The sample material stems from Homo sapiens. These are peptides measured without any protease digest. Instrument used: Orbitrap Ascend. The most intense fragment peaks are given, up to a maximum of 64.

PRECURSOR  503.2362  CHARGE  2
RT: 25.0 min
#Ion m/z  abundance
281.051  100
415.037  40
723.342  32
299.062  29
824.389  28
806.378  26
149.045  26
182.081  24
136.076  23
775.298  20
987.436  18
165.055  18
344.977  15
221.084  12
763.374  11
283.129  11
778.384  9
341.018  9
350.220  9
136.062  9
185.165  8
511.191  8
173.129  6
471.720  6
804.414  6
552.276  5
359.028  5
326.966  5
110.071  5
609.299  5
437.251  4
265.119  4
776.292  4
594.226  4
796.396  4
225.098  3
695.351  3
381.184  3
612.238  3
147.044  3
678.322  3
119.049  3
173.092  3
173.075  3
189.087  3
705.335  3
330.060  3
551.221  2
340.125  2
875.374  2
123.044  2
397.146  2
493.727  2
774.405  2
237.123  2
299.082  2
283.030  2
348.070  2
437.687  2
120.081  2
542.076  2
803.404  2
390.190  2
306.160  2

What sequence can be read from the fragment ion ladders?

A neutral mass of 1004.458 Da follows from the precursor at m/z 503.2362 with charge 2+.

b series, read from the N-terminus, beginning at a proton (1.007):
b? 350.220: +349.213 = an open gap
b? 437.251: +87.031 = S
b? 552.276: +115.025 = D
b? 609.299: +57.023 = G
b? 723.342: +114.043 = N
b? 824.389: +101.047 = T
MH+ less water exceeds the last b ion by 163.07, corresponding to Y

Sequence with mass gaps: {349.213}SDGNTY.

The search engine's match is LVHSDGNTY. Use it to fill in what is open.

349.213 Da is LVH, whose residues add up to 349.211.
Peptide mass: 1004.456 Da (calculated).

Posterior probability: 0.99
Ion assignments: 110.071 is Imm-H, 136.076 is Imm-Y, 182.081 is y(1), 185.165 is a(2), 265.119 is y(2)-18, 283.129 is y(2), 340.125 is internal HSD, 350.220 is b(3), 397.146 is internal HSDG, 437.251 is b(4), 437.687 is y(8)-18^2, 552.276 is b(5), 609.299 is b(6), 695.351 is a(7), 705.335 is b(7)-18, 723.342 is b(7), 775.298 is y(7)-18, 776.292 is y(7)-17, 796.396 is a(8), 806.378 is b(8)-18, 824.389 is b(8)